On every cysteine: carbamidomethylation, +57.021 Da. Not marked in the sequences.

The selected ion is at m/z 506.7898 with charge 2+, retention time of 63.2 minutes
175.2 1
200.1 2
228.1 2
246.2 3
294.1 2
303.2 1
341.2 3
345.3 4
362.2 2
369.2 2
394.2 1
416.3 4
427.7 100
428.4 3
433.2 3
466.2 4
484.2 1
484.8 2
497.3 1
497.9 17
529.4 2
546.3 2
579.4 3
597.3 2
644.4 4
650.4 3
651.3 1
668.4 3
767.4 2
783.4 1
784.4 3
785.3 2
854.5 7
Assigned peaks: y8^2+ = 427.7, p-H2O^2+ = 497.9, y8 = 854.5, y6 = 644.4, y3 = 345.3, y4 = 416.3, b5-H2O = 466.2, b7-H2O = 650.4, b7 = 668.4, b6-H2O = 579.4, a4 = 341.2, y2 = 246.2, y5 = 529.4, b4 = 369.2, b6 = 597.3, b8 = 767.4, b5 = 484.2, y1 = 175.2, b7-H2O isotope = 651.3
First choice: GTPIDIAVAR
Match confidence: 99%
PTMs: none; Monoisotopic mass: 1011.5713 Da; Error: -6.2 ppm; Bond coverage: 7 of 9; Protein match: inorganic diphosphatase (AB1Y20_020116, A0AB34JWA3); Location: 22-31; Species: Prymnesium parvum

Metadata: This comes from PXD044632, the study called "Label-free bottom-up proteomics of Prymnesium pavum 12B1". organism=Prymnesium parvum. Sample conditions: strain: 12B1; material: lyophilized cell pellet; extract: tryptic peptides (urea/SDS lysate). Digested with trypsin. Acquisition: CID on Orbitrap Fusion. MS2 resolution: low (0.5 m/z tolerance).